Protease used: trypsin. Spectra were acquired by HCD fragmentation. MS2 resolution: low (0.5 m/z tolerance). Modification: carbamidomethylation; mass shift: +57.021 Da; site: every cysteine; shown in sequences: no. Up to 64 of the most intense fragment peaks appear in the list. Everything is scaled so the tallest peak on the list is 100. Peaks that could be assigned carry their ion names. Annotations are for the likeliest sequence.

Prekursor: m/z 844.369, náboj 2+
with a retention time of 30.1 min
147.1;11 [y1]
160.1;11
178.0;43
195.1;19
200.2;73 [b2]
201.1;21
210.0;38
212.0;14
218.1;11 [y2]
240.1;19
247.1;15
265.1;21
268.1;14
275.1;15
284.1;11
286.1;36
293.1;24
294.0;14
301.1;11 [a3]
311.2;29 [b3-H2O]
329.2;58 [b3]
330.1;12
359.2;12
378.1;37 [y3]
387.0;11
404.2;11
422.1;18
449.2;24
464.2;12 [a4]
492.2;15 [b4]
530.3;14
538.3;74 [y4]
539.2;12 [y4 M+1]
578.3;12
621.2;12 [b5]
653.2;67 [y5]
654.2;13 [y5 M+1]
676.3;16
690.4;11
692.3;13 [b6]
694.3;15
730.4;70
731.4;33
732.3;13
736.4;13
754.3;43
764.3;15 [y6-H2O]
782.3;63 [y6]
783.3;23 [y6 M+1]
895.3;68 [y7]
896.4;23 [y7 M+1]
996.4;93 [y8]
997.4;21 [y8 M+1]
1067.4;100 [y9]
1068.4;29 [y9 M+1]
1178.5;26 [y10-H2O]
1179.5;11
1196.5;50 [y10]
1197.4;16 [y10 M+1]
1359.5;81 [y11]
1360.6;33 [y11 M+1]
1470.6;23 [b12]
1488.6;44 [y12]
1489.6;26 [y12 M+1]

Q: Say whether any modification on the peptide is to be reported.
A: No modification to report.

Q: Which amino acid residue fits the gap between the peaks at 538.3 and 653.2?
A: Gap: 114.9 | Match: aspartate (D) | Residue mass: 115.0

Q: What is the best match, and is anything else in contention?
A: AKEYEATLEDCCAK
Probability: 0.99

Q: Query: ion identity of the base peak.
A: Ion y9 is the peak at m/z 1067.4: the last 9 residues (ATLEDCCAK), charge 1+.